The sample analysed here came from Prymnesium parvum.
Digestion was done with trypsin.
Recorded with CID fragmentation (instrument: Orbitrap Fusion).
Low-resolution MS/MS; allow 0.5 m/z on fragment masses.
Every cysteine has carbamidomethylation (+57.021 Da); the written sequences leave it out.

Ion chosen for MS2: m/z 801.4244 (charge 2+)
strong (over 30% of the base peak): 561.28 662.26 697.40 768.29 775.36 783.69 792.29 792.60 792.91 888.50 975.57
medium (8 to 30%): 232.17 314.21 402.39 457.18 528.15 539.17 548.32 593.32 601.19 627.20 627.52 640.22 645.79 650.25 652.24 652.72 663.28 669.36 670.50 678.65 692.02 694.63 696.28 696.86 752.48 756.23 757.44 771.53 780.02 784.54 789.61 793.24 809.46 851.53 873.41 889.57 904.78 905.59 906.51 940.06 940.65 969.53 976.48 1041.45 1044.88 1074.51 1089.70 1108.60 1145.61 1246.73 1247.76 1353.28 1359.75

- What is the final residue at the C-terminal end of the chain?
  R, that is, arginine.

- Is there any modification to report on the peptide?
  None.

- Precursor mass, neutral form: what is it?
  The calculation (m/z − 1.00728) × 2 returns 1600.834 Da.

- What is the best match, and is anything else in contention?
    NQLTAVSLLTDAAER (high, 99%)

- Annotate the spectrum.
  561.28 -> y5 | 662.26 -> y6 | 775.36 -> y7 | 888.50 -> y8 | 975.57 -> y9 | 1074.51 -> y10 | 1145.61 -> y11 | 1246.73 -> y12 | 1359.75 -> y13 | 457.18 -> b4 | 528.15 -> b5 | 627.52 -> b6 | 940.65 -> b9 | 1041.45 -> b10 | 696.28 -> b7-18 | 697.40 -> b7-17 | 809.46 -> b8-18 | 792.91 -> p-18^2 | 663.28 -> y6 M+1 | 889.57 -> y8 M+1 | 976.48 -> y9 M+1 | 1247.76 -> y12 M+1

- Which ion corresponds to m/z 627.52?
  Ion b6 is the peak at m/z 627.52: the first 6 residues (NQLTAV), charge 1+.

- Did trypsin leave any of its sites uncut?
  No site was missed.

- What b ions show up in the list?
  b4, b5, b6, b9 and b10.

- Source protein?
  Uncharacterized protein (AB1Y20_020897, A0AB34JVZ4), residues 1596 to 1610.